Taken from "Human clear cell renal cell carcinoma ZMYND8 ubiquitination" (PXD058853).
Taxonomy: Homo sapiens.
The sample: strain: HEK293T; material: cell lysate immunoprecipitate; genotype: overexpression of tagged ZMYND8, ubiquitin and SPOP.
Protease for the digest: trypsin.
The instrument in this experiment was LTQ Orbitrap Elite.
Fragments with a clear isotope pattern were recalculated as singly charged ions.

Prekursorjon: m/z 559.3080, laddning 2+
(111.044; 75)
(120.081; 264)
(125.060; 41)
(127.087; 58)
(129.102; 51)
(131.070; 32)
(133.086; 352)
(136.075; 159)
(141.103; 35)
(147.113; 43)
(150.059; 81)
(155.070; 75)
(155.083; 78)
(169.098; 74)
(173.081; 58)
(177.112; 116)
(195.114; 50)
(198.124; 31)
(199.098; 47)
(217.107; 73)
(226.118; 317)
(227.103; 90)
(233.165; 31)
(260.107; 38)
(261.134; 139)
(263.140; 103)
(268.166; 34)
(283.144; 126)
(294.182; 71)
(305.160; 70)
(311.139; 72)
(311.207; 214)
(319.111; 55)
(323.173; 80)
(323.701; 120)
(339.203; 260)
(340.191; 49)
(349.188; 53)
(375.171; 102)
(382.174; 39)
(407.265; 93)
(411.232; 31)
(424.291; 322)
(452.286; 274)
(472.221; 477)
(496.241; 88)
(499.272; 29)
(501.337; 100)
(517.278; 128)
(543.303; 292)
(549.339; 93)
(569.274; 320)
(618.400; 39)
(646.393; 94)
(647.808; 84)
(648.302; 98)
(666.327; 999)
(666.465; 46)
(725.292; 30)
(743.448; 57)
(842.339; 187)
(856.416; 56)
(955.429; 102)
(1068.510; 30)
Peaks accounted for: 150.059 y1 +M, 375.171 y3 +PQ, 472.221 y4 +P, 569.274 y5 +P, 666.327 y6 +P, 155.083 b2 +GP, 226.118 b3 +A, 339.203 b4 +L, 452.286 b5 +L, 549.339 b6 +P, 646.393 b7 +P, 743.448 b8 +P, 260.107 y2-H2O, 127.087 a2, 198.124 a3, 311.207 a4, 424.291 a5, 618.400 a7, 141.103 PA-CO internal, 169.098 PA internal, 195.114 PP internal, 323.173 PPQ internal, 517.278 PPPPQ internal
Match: GPALLPPPPQM
Confidence: 0.99
Mods: none
Calculated mass: 1116.6002 Da
Intensity explained: 53%
Protein: Proline-rich protein PRCC (PRCC, Q92733)
Peptide ends: one end was not made by the enzyme
Order not shown by the fragments: G1-P2, P9-Q10